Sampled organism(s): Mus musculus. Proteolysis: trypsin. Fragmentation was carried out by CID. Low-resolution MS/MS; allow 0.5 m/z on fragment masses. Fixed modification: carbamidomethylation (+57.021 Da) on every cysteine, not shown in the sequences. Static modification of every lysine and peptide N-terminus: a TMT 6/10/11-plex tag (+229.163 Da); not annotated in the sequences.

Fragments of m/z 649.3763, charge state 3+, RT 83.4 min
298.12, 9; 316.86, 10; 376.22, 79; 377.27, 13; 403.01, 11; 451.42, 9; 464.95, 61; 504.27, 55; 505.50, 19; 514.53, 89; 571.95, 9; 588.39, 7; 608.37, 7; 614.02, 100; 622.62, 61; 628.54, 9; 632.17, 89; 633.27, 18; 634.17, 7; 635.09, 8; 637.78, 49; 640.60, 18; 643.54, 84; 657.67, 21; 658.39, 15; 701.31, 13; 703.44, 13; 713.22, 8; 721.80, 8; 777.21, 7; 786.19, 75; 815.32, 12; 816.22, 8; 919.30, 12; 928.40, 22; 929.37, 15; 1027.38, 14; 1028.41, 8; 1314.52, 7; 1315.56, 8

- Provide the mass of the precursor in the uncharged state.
  1945.107 Da, the result of (m/z minus 1.00728) times 3.

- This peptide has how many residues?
  Residues: 13.

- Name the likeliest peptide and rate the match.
  NMLINIVDTAQQK - secure, 99%

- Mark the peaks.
  632.17 [y3] | 514.53 [b7²⁺] | 643.54 [p-H2O³⁺] | 376.22 [y1] | 786.19 [b12²⁺] | 622.62 [b9²⁺] | 464.95 [b6²⁺] | 504.27 [y2] | 928.40 [b6] | 657.67 [b10²⁺] | 633.27 [y3 iso1] | 929.37 [b6 iso1] | 1027.38 [b7] | 701.31 [b4] | 703.44 [y4] | 377.27 [y1 iso1] | 919.30 [y6] | 815.32 [b5] | 403.01 [y5²⁺] | 316.86 [y3²⁺] | 571.95 [b8²⁺] | 1028.41 [b7 iso1] | 721.80 [b11²⁺] | 816.22 [b5 iso1] | 1314.52 [b10] | 588.39 [b3]

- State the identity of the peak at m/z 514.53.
  m/z 514.53 is assigned as b7²⁺, that is, the first 7 residues (NMLINIV), charge 2+.

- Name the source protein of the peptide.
  SH3 and multiple ankyrin repeat domains protein 2 (Shank2, Q80Z38), residues 922 to 934.